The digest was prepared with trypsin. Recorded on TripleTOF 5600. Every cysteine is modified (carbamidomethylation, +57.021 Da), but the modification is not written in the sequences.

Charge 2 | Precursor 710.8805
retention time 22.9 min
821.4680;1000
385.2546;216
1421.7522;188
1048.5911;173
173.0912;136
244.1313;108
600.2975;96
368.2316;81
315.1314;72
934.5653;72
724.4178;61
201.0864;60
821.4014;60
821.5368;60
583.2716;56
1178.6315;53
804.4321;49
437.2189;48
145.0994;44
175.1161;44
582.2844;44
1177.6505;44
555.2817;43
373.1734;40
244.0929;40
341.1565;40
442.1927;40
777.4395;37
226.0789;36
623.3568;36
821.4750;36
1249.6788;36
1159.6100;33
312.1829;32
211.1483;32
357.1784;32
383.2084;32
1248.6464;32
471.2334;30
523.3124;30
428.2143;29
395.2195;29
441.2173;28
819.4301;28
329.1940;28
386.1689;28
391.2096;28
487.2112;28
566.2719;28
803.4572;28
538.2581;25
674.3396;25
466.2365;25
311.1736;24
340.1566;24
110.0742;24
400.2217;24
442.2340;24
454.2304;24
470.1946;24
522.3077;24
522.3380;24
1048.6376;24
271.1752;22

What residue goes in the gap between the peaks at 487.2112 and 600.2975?
Taking the difference yields 113.0863, in agreement with leucine or isoleucine (L/I), residue mass 113.0841.

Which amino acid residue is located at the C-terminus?
Arginine, R.

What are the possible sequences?
TAAENLPTTHPIR
Confidence: 0.99
Other candidates: none

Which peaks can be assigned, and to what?
110.07 is H immonium, 145.10 is a2, 173.09 is b2, 175.12 is y1, 201.09 is internal-AE, 244.09 is internal-EN, 244.13 is b3, 271.18 is y2-17, 315.13 is internal-AEN, 357.18 is internal-ENL, 368.23 is y3-17, 373.17 is b4, 385.25 is y3, 386.17 is internal-AAEN, 428.21 is internal-AENL, 454.23 is internal-ENLP, 470.19 is b5-17, 487.21 is b5, 522.31 is y4, 582.28 is b6-18, 583.27 is b6-17, 600.30 is b6, 623.36 is y5, 724.42 is y6, 803.46 is y7-18, 804.43 is y7-17, 821.47 is y7, 934.57 is y8, 1048.59 is y9, 1159.61 is y10-18, 1177.65 is y10, 1248.65 is y11

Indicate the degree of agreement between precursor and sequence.
Theoretical m/z = 710.8808, thus error = -0.4 ppm.

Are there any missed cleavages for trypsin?
No missed sites.

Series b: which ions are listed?
b2, b3, b4, b5 and b6.

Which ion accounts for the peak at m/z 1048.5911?
The ion y9 accounts for m/z 1048.5911: the last 9 residues (NLPTTHPIR), charge 1+.